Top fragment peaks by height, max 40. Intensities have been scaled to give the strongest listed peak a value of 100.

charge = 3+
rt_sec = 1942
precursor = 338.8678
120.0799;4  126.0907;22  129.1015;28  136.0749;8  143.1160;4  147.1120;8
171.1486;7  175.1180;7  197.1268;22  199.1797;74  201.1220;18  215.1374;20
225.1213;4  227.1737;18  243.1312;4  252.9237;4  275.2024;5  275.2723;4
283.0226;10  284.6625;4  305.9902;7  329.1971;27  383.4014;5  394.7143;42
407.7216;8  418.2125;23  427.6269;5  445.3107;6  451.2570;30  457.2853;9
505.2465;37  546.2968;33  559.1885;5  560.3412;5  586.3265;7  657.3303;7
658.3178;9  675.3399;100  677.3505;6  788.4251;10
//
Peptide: ILIEENRK (prob. 0.85); else none of these (prob. 0.15)
Modified residues: none
Molecular formula: C44H79N13O14
Monoisotopic mass: 1013.5869 Da
Error: -5.3 ppm
Matched intensity: 59%
Backbone bonds with an ion: 5 of 7
Measured neutral mass: 1013.582 Da
Residues the ladder does not order: E5-R7
Assigned peaks:
mz,ion
129.10,y1-18
147.11,y1
199.18,a2
215.14,internal IE-28
225.12,internal IE-18
227.17,b2
243.13,internal IE
394.71,y6(2+)
451.26,y7(2+)
546.30,y4
657.33,y5-18
658.32,y5-17
675.34,y5
788.43,y6

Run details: Sample: Homo sapiens. enzyme=trypsin. Fragment ions were generated by HCD.